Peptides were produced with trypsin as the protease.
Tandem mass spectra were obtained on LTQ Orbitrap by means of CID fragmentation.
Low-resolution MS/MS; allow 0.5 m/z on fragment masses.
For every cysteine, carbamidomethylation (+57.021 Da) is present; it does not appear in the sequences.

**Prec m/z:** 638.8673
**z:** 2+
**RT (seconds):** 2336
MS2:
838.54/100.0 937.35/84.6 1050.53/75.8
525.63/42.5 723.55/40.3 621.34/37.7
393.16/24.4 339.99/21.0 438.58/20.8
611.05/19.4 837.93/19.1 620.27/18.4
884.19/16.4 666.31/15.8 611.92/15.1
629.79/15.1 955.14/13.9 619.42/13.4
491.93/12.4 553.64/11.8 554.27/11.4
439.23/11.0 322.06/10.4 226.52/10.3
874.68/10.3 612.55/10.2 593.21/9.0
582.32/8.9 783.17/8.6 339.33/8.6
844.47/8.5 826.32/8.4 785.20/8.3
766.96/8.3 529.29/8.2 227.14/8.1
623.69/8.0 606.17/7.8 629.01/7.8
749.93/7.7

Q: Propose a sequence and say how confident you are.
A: LLLVDGSSVAFR
Confidence: firm, 99%

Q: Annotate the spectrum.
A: 227.14 -> b2 | 322.06 -> y2 or b3-H2O | 339.99 -> b3 | 393.16 -> y3 | 439.23 -> b4 | 525.63 -> y10++ | 554.27 -> b5 | 582.32 -> y11++ | 593.21 -> b6-H2O | 629.79 -> p-H2O++ | 666.31 -> y6 | 723.55 -> y7 | 785.20 -> b8 | 838.54 -> y8 | 937.35 -> y9 | 1050.53 -> y10

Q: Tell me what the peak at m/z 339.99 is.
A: The ion at m/z 339.99 is b3, corresponding to the first 3 residues (LLL), charge 1+.

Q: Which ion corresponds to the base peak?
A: Assignment for m/z 838.54: y8, i.e. the last 8 residues (DGSSVAFR), charge 1+.

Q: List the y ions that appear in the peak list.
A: y3, y6, y7, y8, y9, y10 and y11.

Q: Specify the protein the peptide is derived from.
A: DNA polymerase I (polA, A0A2T5IQV1), residues 8 to 19.